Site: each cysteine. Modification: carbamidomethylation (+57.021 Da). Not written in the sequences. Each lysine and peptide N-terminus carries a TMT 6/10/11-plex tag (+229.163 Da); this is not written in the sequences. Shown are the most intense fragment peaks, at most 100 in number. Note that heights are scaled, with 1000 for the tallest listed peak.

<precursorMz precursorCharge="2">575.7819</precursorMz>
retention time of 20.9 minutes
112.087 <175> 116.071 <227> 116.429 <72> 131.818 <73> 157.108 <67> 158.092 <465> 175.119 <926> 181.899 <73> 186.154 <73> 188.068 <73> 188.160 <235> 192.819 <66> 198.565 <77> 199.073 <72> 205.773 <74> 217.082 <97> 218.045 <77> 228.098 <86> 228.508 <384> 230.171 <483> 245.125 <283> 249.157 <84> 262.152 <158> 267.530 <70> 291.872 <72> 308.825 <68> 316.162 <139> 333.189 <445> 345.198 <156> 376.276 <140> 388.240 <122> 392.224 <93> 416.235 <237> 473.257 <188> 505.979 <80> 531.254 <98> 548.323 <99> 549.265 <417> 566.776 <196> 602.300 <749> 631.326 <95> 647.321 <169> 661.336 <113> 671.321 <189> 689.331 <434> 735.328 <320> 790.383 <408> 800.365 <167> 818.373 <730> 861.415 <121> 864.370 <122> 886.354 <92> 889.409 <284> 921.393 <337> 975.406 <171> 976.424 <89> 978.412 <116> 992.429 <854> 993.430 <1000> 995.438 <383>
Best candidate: GEGESEASR
Confidence: 99%
Precursor mass error: +2.4 ppm | Source protein: Vacuolar protein sorting-associated protein 4 (VPS4, P52917) | Location: 242-250 | Protein's organism: Saccharomyces cerevisiae
Annotated peaks: 175.119 = y1 | 262.152 = y2 | 333.189 = y3 | 549.265 = y5 | 735.328 = y7 | 864.370 = y8 | 416.235 = b2 | 473.257 = b3 | 602.300 = b4 | 689.331 = b5 | 818.373 = b6 | 889.409 = b7 | 157.108 = y1-H2O | 158.092 = y1-NH3 | 245.125 = y2-NH3 | 316.162 = y3-NH3 | 531.254 = y5-H2O | 671.321 = b5-H2O | 800.365 = b6-H2O | 388.240 = a2 | 661.336 = a5 | 790.383 = a6 | 861.415 = a7 | 566.776 = p-H2O++ | 199.073 = int(ES-H2O) | 217.082 = int(ES) | 112.087 = Imm-R-NH3 | 230.171 = cleaved tag

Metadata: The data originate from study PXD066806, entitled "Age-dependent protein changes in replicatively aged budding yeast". The sample was sourced from Saccharomyces cerevisiae. Sample conditions: strain: BY4743 (diploid); material: isolated nuclei. Protein digestion was performed with trypsin. Which instrument? Q Exactive.